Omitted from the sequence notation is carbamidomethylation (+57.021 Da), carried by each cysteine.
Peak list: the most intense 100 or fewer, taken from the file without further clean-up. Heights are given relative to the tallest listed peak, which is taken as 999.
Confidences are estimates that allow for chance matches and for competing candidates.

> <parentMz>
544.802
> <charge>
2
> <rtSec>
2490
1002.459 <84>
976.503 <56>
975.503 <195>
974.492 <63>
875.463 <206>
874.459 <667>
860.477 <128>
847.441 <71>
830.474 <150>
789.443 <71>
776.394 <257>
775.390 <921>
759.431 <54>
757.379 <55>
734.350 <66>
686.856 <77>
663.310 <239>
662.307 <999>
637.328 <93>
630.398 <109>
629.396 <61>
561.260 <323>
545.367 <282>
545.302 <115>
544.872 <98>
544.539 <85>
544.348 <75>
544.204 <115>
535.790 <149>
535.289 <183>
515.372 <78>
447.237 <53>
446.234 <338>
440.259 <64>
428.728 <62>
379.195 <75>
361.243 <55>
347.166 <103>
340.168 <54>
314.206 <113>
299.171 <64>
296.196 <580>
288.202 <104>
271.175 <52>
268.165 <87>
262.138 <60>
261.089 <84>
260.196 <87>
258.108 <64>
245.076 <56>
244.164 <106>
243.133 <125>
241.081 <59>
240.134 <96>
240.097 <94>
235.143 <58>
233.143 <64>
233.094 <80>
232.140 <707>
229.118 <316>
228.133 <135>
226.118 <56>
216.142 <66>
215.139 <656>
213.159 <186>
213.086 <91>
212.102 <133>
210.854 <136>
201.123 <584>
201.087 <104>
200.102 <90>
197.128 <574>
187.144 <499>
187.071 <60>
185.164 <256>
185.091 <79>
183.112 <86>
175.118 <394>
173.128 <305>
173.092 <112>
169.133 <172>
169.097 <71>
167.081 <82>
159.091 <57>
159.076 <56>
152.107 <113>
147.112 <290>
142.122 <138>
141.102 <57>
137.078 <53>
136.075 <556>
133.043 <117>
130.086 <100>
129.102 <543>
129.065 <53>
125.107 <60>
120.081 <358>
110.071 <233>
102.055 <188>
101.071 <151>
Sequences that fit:
1. LTVLTDVDGR 99%
Elemental formula: C46H81N13O17
From protein: Vesicular integral-membrane protein VIP36-like (LOC116299838, A0A6P8I771)
Protein positions: 205-214
Observed mass: 1087.589 Da
What each peak is:
173.13 → TV-CO internal
175.12 → y(1)
183.11 → TV-H2O internal
185.16 → VL-CO internal
187.14 → a(2)
197.13 → b(2)-H2O
201.12 → TV internal
213.16 → VL internal
215.14 → b(2)
216.14 → b(2)+i
232.14 → y(2)
233.14 → y(2)+i
296.20 → b(3)-H2O
314.21 → b(3)
347.17 → y(3)
379.20 → y(7)-H2O²⁺
428.73 → y(8)-H2O²⁺
446.23 → y(4)
447.24 → y(4)+i
561.26 → y(5)
662.31 → y(6)
663.31 → y(6)+i
757.38 → y(7)-H2O
775.39 → y(7)
776.39 → y(7)+i
874.46 → y(8)
875.46 → y(8)+i
975.50 → y(9)
976.50 → y(9)+i

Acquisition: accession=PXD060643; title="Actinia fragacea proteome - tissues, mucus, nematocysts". This sample is of Actinia fragacea origin. Experimental condition: material: nematocysts; extract: SDT buffer protein extract, trypsin digest. Protein digestion was performed with trypsin. The data come from Q Exactive HF.